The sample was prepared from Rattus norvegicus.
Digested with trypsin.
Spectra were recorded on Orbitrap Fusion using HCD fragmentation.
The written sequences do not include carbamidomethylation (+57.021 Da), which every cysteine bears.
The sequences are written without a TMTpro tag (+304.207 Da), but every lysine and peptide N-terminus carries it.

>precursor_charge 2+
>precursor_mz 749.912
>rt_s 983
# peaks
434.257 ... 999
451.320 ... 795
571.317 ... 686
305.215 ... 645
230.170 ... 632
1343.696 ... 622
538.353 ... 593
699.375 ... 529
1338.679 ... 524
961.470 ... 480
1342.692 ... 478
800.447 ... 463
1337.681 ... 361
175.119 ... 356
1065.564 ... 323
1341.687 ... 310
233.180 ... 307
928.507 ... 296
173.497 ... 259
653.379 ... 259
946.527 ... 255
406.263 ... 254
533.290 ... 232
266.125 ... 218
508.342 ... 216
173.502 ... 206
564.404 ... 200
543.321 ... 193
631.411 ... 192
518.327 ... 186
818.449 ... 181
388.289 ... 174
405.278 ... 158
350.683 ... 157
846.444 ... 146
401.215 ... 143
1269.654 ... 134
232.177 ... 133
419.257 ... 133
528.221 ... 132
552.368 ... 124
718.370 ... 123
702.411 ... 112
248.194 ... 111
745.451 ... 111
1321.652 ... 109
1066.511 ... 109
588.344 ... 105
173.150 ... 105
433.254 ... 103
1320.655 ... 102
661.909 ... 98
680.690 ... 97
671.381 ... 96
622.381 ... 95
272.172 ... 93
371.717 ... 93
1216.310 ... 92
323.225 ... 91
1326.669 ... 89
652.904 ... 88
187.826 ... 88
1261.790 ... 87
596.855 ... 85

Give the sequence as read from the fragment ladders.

From precursor m/z 749.912 and charge 2+, the neutral mass comes to 1497.809 Da.

The y series is read from the C-terminus and starts from water plus a proton (19.018):
y1 451.320: +432.302 = K(+304.21)
y2 538.353: +87.033 = S
y3 653.379: +115.026 = D
y4 800.447: +147.068 = F
y5 928.507: +128.060 = Q
y6 1065.564: +137.057 = H
From the last y ion to the whole peptide (MH+): 433.25 = E with the terminal +304.21

The b series goes from the N-terminus, and its starting value is a proton (1.007):
b1 434.257: +433.250 = E with the terminal +304.21
b2 571.317: +137.060 = H
b3 699.375: +128.058 = Q
b4 846.444: +147.069 = F
b5 961.470: +115.026 = D
Last b ion to whole peptide (MH+, less water): 519.34 = possibly K(+304.21) + S

matched_peptide = EHQFDSK; calculated_mass = 1497.807 Da.

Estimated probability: 99%
Peak identities:
tag ion 305.215
a1 406.263
b1 434.257
y1 451.320
internal HQFD 528.221
y6++ 533.290
y2 538.353
a2 543.321
b2 571.317
y3 653.379
a3 671.381
b3 699.375
y4 800.447
a4 818.449
b4 846.444
y5 928.507
b5 961.470
y6 1065.564